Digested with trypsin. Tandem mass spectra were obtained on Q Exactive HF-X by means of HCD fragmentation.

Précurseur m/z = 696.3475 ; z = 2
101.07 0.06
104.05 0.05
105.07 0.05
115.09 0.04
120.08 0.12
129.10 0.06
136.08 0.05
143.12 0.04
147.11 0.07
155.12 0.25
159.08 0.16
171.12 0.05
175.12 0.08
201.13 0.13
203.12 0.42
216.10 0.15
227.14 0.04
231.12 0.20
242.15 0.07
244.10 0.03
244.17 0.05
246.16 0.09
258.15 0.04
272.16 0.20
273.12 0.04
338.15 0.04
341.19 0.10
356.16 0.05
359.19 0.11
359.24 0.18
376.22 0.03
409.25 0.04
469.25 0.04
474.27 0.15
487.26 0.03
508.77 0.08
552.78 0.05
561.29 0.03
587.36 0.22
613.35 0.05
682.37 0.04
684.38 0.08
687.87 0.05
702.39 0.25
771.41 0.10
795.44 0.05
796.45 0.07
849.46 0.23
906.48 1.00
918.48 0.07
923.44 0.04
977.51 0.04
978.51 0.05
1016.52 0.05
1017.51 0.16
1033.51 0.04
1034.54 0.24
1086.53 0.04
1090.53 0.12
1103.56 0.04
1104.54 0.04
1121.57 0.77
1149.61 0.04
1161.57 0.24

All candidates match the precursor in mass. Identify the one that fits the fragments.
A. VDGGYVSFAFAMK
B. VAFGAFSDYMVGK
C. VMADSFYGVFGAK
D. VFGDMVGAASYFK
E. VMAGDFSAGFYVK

Pick E, VMAGDFSAGFYVK. Matched ions (b and y): 1 for A, 2 for B, 4 for C, 1 for D and 9 for E.

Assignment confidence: 0.99
Fragment ions:
147.11	y1
409.25	y3
684.38	y6
771.41	y7
918.48	y8
1033.51	y9
1090.53	y10
1161.57	y11
231.12	b2
129.10	y1-H2O
203.12	a2
216.10	int. SAG
244.10	int. AGD
104.05	imm M
120.08	imm F
136.08	imm Y
Likely also present: TGISQGFDIDIAR, 2+, precursor 696.87. Ions: b2 159.08, y1 175.12, y2 246.16, b3 272.16, b4 359.19, y3 359.24, y4 474.27, b5 487.26, y5 587.36, y6 702.39, y7 849.46, y8 906.48, y9 1034.54, y10 1121.57